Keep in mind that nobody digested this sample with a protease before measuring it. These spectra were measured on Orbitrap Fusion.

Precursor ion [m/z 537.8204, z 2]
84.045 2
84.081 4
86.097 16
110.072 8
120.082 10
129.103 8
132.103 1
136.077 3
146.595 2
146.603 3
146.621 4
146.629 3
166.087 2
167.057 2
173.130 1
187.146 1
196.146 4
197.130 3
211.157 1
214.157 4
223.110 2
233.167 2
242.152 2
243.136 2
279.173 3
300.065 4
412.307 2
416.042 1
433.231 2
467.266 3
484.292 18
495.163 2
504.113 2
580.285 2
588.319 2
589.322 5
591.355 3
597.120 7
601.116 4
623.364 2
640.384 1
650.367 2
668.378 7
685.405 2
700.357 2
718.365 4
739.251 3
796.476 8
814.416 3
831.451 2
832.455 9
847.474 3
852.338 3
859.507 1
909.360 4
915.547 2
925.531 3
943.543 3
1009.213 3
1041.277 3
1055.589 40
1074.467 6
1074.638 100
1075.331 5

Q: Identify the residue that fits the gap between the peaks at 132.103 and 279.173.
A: The distance between the peaks is 147.070, which fits the residue mass of phenylalanine (F), 147.068.

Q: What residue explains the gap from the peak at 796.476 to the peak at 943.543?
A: Measured gap 147.067 versus residue mass 147.068: a match to phenylalanine (F).

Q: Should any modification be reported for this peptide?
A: No modification to report.

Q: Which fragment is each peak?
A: 132.103 (y1), 279.173 (y2), 591.355 (y5), 484.292 (b4), 668.378 (b6), 796.476 (b7), 943.543 (b8), 467.266 (b4-NH3), 650.367 (b6-H2O), 925.531 (b8-H2O), 640.384 (a6), 915.547 (a8), 1074.638 (prec), 84.081 (Imm-K-NH3), 86.097 (Imm-L/I), 120.082 (Imm-F)

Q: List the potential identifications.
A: {"RVLDPSKFL": "98%"}